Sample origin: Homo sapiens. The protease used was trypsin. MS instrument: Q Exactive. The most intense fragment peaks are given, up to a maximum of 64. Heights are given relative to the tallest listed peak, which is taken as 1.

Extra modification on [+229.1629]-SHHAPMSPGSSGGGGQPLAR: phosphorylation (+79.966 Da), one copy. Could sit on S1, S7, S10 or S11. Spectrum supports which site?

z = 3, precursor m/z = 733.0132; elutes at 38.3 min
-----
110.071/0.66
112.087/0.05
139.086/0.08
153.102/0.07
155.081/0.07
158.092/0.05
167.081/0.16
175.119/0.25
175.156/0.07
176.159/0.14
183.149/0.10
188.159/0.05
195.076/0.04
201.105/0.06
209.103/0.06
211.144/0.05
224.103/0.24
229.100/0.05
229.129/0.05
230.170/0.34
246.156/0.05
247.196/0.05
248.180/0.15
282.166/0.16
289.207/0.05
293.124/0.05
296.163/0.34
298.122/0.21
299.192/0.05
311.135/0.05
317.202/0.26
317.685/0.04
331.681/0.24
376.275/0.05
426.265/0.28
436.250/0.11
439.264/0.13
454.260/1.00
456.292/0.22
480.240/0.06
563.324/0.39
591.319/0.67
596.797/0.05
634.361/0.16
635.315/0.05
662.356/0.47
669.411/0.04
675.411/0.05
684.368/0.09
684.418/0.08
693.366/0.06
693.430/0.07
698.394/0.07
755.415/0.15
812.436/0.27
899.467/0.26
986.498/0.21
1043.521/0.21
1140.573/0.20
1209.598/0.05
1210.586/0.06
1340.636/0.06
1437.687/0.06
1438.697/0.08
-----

Modification site S7, peptide [+229.1629]-SHHAPMS[+79.9663]PGSSGGGGQPLAR. Putting the modification on S7 matches y11 at 986.498, y12 at 1043.521 and y13 at 1140.573; putting it on S10 does not. Take y10 at 899.467, y11 at 986.498 and y12 at 1043.521: this evidence fits S7 and not S11. b2 at 454.260, b3 at 591.319 and b4 at 662.356 will fit S7 but will not fit S1.

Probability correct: 0.99
Marked peaks: 110.07 (imm H); 112.09 (imm R-NH3); 155.08 (PG internal); 158.09 (y1-NH3); 175.12 (y1); 183.15 (PL-CO internal); 201.11 (PM-CO internal); 209.10 (HA internal); 211.14 (PL internal); 229.10 (PM internal); 229.13 (y2-NH3); 230.17 (cleaved tag); 246.16 (y2); 289.21 (a1); 296.16 (b3²⁺); 317.20 (b1); 331.68 (b4²⁺); 426.27 (a2); 436.25 (b2-H2O); 439.26 (y4-NH3); 454.26 (b2); 456.29 (y4); 480.24 (b7-H3PO4²⁺); 563.32 (a3); 591.32 (b3); 634.36 (a4); 662.36 (b4); 698.39 (y7); 755.42 (y8); 812.44 (y9); 899.47 (y10); 986.50 (y11); 1043.52 (y12); 1140.57 (y13); 1209.60 (y14-H3PO4); 1340.64 (y15-H3PO4); 1437.69 (y16-H3PO4); 1438.70 (y16-H3PO4 M+1)